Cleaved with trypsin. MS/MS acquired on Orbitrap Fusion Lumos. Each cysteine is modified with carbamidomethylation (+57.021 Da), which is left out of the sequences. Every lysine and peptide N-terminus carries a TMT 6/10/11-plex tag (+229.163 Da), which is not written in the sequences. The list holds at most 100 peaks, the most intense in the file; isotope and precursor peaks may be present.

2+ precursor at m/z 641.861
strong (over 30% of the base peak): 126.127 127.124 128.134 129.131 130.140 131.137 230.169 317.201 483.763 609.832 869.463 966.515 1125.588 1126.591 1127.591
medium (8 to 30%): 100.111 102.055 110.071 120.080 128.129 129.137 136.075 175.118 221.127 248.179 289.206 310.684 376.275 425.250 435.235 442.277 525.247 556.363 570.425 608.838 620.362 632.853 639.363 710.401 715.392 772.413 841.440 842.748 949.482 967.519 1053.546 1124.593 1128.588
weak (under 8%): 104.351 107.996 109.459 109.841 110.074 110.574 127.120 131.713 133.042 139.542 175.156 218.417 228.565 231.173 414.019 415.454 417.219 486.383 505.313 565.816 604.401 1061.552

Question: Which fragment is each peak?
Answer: 175.118 = y1+ +R, 442.277 = y4+ +PGL, 715.392 = y7+ +AAM, 772.413 = y8+ +G, 869.463 = y9+ +P, 435.235 = y9++, 966.515 = y10+ +P, 483.763 = y10++, 317.201 = b1+ +S, 639.363 = b5+, 710.401 = b6+ +A, 841.440 = b7+ +M, 425.250 = y4-NH3+, 949.482 = y10-NH3+, 289.206 = a1+, 632.853 = prec-H2O++, 525.247 = PPGAAM internal, 230.169 = whole tag, 126.127 = tag reporter, 127.120 = tag reporter, 127.124 = tag reporter, 128.129 = tag reporter, 128.134 = tag reporter, 129.131 = tag reporter, 129.137 = tag reporter, 130.140 = tag reporter, 131.137 = tag reporter, 231.173 = whole tag M+1, 967.519 = y10+ M+1

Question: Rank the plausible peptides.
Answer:
- SPPGAAMPGLR (prob. 0.99)

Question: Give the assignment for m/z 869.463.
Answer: At m/z 869.463: y9+, corresponding to the last 9 residues (PGAAMPGLR), charge 1+.

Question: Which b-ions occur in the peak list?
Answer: b1, b5, b6 and b7.